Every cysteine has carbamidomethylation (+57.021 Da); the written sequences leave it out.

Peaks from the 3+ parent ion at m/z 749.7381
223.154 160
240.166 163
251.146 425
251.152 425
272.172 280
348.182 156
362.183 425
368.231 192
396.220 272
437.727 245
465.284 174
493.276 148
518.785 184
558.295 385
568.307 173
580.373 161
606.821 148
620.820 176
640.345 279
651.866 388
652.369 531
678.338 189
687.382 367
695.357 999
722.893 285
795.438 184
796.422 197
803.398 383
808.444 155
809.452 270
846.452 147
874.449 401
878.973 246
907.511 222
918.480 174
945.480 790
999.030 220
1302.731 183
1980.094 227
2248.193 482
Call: HLELFYAAPGIGAVLHTANPR [99%]
Modified residues: none; Elemental formula: C104H159N29O27; Monoisotopic mass: 2246.1960 Da; Share of listed intensity explained: 71%; Taxon: Caulobacter vibrioides
Fragment annotation: 272.17 = y2 +PR | 558.30 = y5 +TAN | 695.36 = y6 +H | 348.18 = y6^2 | 808.44 = y7 +L | 907.51 = y8 +V | 1302.73 = y13 | 651.87 = y13^2 | 687.38 = y14^2 +A | 722.89 = y15^2 +A | 999.03 = y19^2 | 251.15 = b2 +HL | 493.28 = b4 +EL | 640.35 = b5 +F | 803.40 = b6 +Y | 874.45 = b7 +A | 437.73 = b7^2 | 945.48 = b8 +A | 606.82 = b11^2 +PGI | 678.34 = y6-NH3 | 795.44 = y16-H2O^2 | 362.18 = b3-H2O | 223.15 = a2 | 465.28 = a4 | 846.45 = a7 | 652.37 = y13^2 M+1

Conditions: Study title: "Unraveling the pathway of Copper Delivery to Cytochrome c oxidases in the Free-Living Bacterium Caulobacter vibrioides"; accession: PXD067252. The sample comes from Caulobacter vibrioides NA1000. Conditions of this sample: strain: NA1000; material: whole cells. The sample was digested using trypsin. Tandem mass spectra were obtained on timsTOF Pro.